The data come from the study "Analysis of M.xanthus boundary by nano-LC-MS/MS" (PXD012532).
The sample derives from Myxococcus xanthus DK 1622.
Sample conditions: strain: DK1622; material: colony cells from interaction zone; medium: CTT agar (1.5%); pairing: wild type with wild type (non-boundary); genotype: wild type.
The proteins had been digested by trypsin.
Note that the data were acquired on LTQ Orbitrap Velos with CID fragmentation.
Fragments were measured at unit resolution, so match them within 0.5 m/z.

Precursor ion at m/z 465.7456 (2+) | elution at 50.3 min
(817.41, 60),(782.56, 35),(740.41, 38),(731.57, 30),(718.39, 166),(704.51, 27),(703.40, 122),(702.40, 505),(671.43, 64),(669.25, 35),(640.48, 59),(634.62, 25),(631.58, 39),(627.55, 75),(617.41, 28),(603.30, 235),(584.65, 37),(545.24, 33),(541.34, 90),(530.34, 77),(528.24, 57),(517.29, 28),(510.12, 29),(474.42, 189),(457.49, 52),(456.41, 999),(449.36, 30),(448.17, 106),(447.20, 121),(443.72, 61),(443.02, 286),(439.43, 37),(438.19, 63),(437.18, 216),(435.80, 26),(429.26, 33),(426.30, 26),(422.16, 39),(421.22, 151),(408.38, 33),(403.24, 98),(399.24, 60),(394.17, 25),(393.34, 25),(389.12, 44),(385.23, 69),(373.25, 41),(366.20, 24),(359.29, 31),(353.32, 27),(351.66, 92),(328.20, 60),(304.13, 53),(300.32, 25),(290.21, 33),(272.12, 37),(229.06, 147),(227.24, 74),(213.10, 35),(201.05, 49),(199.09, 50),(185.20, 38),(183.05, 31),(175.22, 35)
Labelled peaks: 175.22 is y1, 304.13 is y2, 403.24 is y3, 474.42 is y4, 603.30 is y5, 702.40 is y6, 351.66 is y6 2+, 817.41 is y7, 229.06 is b2, 328.20 is b3, 528.24 is b5, 385.23 is y3-H2O, 201.05 is a2, 429.26 is a4, 456.41 is precursor-H2O 2+, 703.40 is y6 M+1
Interpretation: LDVEAVER
Confidence: confident
Other contenders: n/a
Modified residues: none
Molecular formula: C39H67N11O15
Monoisotopic mass: 929.4818 Da
Share of listed intensity explained: 50%
Cleavages seen: 7 of 7
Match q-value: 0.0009
Source protein: Flagellar biosynthesis protein FliO (MXAN_2446, Q1D9K7)
Organism: Myxococcus xanthus
Order taken from the database: none